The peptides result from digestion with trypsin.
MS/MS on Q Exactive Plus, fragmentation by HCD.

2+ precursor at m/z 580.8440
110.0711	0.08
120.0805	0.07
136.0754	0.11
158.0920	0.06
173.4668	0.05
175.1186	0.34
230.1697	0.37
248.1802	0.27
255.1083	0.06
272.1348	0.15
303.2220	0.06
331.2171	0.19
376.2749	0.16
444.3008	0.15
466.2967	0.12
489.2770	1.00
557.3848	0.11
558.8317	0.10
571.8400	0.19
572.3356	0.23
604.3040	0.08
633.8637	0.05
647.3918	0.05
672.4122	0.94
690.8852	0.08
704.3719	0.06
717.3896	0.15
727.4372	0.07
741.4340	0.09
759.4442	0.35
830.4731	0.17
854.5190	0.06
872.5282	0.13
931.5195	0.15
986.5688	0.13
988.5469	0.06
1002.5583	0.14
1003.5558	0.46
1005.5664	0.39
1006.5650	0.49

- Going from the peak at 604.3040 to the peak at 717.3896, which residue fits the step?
  The gap equals 113.0856 and corresponds to leucine or isoleucine (L/I), which has a residue mass of 113.0841.

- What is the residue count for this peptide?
  Length: 8 residues.

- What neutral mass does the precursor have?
  1159.673 Da = 2 × (m/z − 1.00728).

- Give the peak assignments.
  * 175.1186 = y1 +R
* 489.2770 = y4 +SLN
* 604.3040 = y5 +D
* 717.3896 = y6 +L
* 830.4731 = y7 +I
* 331.2171 = b1 +[TMT6plex]-T
* 444.3008 = b2 +I
* 557.3848 = b3 +L
* 672.4122 = b4 +D
* 759.4442 = b5 +S
* 872.5282 = b6 +L
* 986.5688 = b7 +N
* 158.0920 = y1-NH3
* 272.1348 = y2-NH3
* 741.4340 = b5-H2O
* 854.5190 = b6-H2O
* 303.2220 = a1
* 571.8400 = precursor-H2O++
* 572.3356 = precursor-NH3++
* 230.1697 = whole tag

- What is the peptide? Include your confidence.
  [TMT6plex]-TILDSLNR, 99%

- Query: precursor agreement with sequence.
  Calculated m/z: 580.8455; error: -2.5 ppm.

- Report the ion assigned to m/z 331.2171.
  At m/z 331.2171 the ion is b1, which denotes the first residue (T), charge 1+.

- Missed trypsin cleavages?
  There are none.

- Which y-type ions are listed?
  y1, y4, y5, y6 and y7.